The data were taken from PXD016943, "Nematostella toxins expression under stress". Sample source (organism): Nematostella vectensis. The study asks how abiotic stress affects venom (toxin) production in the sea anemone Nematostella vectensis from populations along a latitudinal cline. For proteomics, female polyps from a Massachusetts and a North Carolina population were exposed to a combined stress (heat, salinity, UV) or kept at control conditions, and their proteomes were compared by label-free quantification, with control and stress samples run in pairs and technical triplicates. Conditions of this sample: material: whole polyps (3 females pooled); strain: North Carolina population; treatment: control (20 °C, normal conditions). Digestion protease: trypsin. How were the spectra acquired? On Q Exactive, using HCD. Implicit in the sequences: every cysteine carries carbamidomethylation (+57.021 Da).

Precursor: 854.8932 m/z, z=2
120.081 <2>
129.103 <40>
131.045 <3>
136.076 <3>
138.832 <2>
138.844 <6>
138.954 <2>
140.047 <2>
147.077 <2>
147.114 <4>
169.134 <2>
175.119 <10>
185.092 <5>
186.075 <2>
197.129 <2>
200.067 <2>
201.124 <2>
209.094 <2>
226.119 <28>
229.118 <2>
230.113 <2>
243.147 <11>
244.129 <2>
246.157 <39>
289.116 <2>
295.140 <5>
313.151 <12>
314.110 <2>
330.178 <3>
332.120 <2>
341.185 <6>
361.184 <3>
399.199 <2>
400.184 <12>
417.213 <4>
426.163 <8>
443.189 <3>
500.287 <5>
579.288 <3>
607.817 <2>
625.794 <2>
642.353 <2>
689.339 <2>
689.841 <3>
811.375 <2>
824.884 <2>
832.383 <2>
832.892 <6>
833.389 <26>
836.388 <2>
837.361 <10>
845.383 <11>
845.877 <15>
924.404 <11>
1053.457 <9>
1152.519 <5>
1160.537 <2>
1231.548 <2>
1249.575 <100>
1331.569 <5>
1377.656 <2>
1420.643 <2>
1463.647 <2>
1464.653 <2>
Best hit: (+43.01)-SSNKPVESEEAFDAR
Confidence: 80%
Precursor neutral mass: 1707.772 Da
Peak assignments: immonium F 120.081; b1 131.045; int PV-CO 169.134; y1 175.119; int PV 197.129; b2-H2O 200.067; int VE-CO 201.124; int VE 229.118; int NK 243.147; y2 246.157; b3-H2O 314.110; int SNK 330.178; b3 332.120; y3 361.184; b4-NH3 443.189; y5 579.288; y12 2+ 689.339; y12 2+ isotope 689.841; prec-H2O 2+ 845.877; y8 924.404; y9 1053.457; y10 1152.519; y11-H2O 1231.548; y11 1249.575; b12-NH3 1331.569; y12 1377.656; b13 1463.647; b13 isotope 1464.653